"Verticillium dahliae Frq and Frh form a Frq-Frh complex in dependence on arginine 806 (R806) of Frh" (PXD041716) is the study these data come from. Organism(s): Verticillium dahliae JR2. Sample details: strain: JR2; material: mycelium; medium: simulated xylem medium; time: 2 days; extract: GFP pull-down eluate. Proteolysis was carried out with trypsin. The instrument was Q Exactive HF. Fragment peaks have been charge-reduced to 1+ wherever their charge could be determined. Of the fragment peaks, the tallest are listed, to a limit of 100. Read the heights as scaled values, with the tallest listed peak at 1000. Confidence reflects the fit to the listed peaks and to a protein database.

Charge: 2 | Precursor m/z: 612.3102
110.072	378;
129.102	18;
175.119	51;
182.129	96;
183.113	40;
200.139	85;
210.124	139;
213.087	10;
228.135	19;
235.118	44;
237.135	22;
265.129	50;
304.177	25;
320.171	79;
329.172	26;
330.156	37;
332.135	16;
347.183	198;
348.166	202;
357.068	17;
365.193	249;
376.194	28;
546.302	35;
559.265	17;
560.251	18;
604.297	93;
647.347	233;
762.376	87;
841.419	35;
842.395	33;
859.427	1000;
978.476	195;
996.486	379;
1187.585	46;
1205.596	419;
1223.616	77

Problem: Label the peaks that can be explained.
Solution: imm(H) 110.07, y1 175.12, a2 200.14, b2-H2O 210.12, int. PD 213.09, b2 228.14, int. HP 235.12, int. VH 237.14, b3-H2O 347.18, b3-NH3 348.17, b3 365.19, y3 376.19, y5 546.30, b5-H2O 559.27, b5-NH3 560.25, y6 647.35, y7 762.38, y8-H2O 841.42, y8-NH3 842.40, y8 859.43, y9-H2O 978.48, y9 996.49, p 1223.62

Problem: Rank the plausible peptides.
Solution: QVHPDTGISNR (prob. 99%)

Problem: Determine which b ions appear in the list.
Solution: b2 and b3.